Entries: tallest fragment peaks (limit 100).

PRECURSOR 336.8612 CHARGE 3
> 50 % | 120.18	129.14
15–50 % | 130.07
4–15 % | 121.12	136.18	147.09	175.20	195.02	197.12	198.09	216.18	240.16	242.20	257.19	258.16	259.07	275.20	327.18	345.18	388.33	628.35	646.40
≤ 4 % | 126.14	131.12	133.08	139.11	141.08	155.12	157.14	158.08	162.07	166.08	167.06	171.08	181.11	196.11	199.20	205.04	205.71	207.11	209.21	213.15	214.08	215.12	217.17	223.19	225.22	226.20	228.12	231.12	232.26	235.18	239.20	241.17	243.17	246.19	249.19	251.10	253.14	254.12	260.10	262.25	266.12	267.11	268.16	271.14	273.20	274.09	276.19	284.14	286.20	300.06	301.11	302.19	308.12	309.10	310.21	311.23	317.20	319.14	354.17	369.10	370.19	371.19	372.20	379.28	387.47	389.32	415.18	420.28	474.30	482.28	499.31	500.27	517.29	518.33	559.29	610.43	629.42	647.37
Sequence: FSKEELKK (confidence 0.99)
Modified residues: none | Elemental formula: C46H77N11O14 | Theoretical neutral mass: 1007.5651 Da | Precursor error: -3.3 ppm | Share of listed intensity explained: 46% | Backbone bonds with an ion: 5 of 7 | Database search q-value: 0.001 | Protein match: Cell division cycle 5-like protein (CDC5L, Q99459) | Protein positions: 624-631 | Organism: Homo sapiens | Stretches of unproven order: F1-K3
Fragment assignments:
120.18	immonium F
129.14	y1-H2O+
147.09	y1+
216.18	y5+++
259.07	y4++ or y6+++
275.20	y2+
388.33	y3+
389.32	y3+ M+1
517.29	y4+
646.40	y5+
647.37	y5+ M+1

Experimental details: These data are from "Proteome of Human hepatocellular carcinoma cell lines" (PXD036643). Species of origin: Homo sapiens. Sample conditions: run type: fraction series; strain: HCCLM3; material: cultured cells; health: hepatocellular carcinoma; medium: DMEM with 10% fetal bovine serum; extract: whole-cell lysate tryptic peptides, high-pH reversed-phase fractionated; fraction: 3. Proteins were subjected to digestion with trypsin. Spectra were recorded on Q Exactive HF using HCD fragmentation. The fragment scans are low resolution (about ±0.5 m/z).